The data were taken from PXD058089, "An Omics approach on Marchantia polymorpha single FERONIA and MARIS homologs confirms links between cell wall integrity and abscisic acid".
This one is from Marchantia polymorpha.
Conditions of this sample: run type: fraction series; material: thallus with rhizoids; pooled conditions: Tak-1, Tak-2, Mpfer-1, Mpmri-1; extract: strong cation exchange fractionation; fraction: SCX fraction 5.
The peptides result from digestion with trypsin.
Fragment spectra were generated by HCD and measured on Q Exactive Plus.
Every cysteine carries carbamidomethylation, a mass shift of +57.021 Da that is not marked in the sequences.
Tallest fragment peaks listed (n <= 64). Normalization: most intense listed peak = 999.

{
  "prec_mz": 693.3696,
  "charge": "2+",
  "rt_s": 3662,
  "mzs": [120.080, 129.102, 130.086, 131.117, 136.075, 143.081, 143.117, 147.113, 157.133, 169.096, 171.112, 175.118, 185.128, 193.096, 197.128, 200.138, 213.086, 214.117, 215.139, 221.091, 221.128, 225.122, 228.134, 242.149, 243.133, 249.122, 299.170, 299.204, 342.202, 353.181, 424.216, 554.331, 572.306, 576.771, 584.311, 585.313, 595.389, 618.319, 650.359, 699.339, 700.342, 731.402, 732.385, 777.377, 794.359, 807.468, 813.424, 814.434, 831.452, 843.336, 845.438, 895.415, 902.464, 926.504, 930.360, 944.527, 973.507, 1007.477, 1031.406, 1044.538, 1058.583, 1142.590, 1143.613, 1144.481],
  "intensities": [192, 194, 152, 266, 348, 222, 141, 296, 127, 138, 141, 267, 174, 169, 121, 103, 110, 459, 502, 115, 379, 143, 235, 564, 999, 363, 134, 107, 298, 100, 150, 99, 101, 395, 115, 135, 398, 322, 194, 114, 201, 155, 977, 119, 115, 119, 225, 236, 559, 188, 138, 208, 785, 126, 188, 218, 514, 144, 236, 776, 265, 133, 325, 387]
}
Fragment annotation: 175.118 [y1], 618.319 [y6], 731.402 [y7], 845.438 [y8], 902.464 [y9], 973.507 [y10], 1044.538 [y11], 1143.613 [y12], 572.306 [y12^2], 243.133 [b2], 342.202 [b3], 225.122 [b2-H2O], 215.139 [a2], 242.149 [int VAA], 299.170 [int VAAG]
Peptide: LEVAAGNITEAAAR
How sure: 0.99
Elemental formula: C58H100N18O21 | Theoretical neutral mass: 1384.7310 Da | Mass error: -4.6 ppm | Cleavages seen: 8 of 13 | From protein: AAA+ ATPase domain-containing protein (AXG93_312s1050, A0A176W931) | Position in protein: 962-975 | Residues the ladder does not order: L1-E2, T9-A13
Probably co-isolated: AAALNIVPTSTGAAK (2+), giving 143.081 [b2], 147.113 [y1], 214.117 [b3], 554.331 [b6], 732.385 [y8], 831.452 [y9], 1058.583 [y11]